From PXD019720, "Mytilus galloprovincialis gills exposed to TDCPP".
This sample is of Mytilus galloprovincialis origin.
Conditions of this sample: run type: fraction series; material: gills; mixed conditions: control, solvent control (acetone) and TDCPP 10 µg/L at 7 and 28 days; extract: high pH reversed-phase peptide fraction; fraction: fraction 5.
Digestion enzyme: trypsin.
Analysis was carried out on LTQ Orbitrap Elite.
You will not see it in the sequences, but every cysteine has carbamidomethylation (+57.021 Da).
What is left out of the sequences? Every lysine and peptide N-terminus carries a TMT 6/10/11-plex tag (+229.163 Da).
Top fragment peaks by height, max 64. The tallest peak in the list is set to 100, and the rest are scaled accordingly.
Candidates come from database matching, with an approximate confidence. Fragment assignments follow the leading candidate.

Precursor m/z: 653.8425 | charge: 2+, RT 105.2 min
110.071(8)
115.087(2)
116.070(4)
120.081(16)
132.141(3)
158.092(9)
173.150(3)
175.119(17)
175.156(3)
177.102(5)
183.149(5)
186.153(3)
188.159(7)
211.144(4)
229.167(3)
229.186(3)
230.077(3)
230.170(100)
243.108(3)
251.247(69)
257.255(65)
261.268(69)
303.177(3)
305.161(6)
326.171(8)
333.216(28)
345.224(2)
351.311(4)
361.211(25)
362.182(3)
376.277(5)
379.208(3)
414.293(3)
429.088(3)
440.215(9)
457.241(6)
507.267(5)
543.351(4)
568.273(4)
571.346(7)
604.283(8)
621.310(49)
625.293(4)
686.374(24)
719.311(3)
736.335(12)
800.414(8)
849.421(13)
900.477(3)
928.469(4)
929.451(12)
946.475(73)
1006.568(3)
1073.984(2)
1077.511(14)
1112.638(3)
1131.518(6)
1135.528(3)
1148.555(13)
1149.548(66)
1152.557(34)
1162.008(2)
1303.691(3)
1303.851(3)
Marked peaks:
* 230.170 = intact tag
* 946.475 = y8
* 621.310 = y5
* 333.216 = a1
* 361.211 = b1
* 686.374 = b4
* 175.119 = y1
* 120.081 = F immonium
* 849.421 = y7
* 929.451 = y8-NH3
* 736.335 = y6
* 158.092 = y1-NH3
* 440.215 = internal-PLDN
* 800.414 = b5
* 326.171 = internal-PLD
* 604.283 = y5-NH3
* 571.346 = b3
* 305.161 = y2-NH3
* 507.267 = y4
* 928.469 = b6
* 568.273 = internal-PLDNQ
* 625.293 = internal-PLDNQG
* 543.351 = a3
* 362.182 = y3-NH3
* 900.477 = a6
* 379.208 = y3
* 719.311 = y6-NH3
Sequences that fit:
#1 MPLDNQGFR, very high
Mods: only the fixed ones
Formula: C54[13C]4H92N15[15N]O16S
Precursor error: +0.2 ppm
Share of listed intensity explained: 51%
Bonds covered: 7 of 8
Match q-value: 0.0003
Protein match: Uncharacterized protein (MGAL_10B087800, A0A8B6HRU8)
Residues: 2595-2603
Organism: Mytilus galloprovincialis
Neutral mass: 1305.670 Da